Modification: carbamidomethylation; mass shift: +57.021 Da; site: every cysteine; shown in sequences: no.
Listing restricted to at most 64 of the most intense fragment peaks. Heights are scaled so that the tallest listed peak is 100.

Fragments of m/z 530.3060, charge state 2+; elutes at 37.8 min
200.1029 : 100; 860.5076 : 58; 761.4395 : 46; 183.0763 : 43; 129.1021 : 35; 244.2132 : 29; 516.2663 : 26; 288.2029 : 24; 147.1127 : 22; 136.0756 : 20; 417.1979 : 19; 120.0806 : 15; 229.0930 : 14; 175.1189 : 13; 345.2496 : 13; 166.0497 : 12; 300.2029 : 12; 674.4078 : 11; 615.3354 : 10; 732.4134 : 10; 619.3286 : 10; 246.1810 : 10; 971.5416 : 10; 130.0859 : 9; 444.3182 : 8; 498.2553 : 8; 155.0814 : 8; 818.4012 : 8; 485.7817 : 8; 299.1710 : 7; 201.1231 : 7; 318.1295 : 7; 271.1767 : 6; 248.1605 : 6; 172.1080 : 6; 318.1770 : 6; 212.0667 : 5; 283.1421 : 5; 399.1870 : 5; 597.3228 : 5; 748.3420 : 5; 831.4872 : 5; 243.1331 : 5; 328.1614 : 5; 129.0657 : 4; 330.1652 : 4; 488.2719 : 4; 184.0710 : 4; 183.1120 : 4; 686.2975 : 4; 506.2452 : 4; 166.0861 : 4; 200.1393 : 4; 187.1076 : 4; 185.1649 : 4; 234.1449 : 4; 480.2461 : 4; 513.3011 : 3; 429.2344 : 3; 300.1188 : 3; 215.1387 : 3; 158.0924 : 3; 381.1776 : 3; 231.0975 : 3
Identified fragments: 129.1021 -> y1-H2O | 130.0859 -> y1-NH3 | 147.1127 -> y1 | 172.1080 -> a2 | 183.0763 -> b2-NH3 | 187.1076 -> int VS | 200.1029 -> b2 | 231.0975 -> int TE | 246.1810 -> y2 | 271.1767 -> a3 | 299.1710 -> b3 | 300.1188 -> int STE-H2O | 318.1295 -> int STE | 330.1652 -> int TEV | 345.2496 -> y3 | 417.1979 -> int VSTE | 429.2344 -> int TEVV | 444.3182 -> y4 | 485.7817 -> y9-H2O 2+ | 674.4078 -> y6 | 761.4395 -> y7 | 860.5076 -> y8 | 971.5416 -> y9-NH3
Possible identities:
1. AQVSTEVVVK [0.99]
Modified residues: none
Chemical formula: C46H82N12O16
Mass error: +0.3 ppm
Explained intensity: 57%
Protein: 40S ribosomal protein S7 (EHI_067530, C4M9F9)
Species: Entamoeba histolytica
Neutral mass: 1058.597 Da

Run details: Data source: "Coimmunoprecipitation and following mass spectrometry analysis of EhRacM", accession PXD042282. The biological material was derived from Entamoeba histolytica HM-1:IMSS. Experimental condition: strain: HM-1:IMSS; material: trophozoites; genotype: empty vector (pEhEx-HA mock); treatment: DSP crosslinking; medium: BIS medium; extract: anti-HA co-immunoprecipitation eluate. Proteolysis: trypsin. The instrument in this experiment was Orbitrap Fusion Lumos.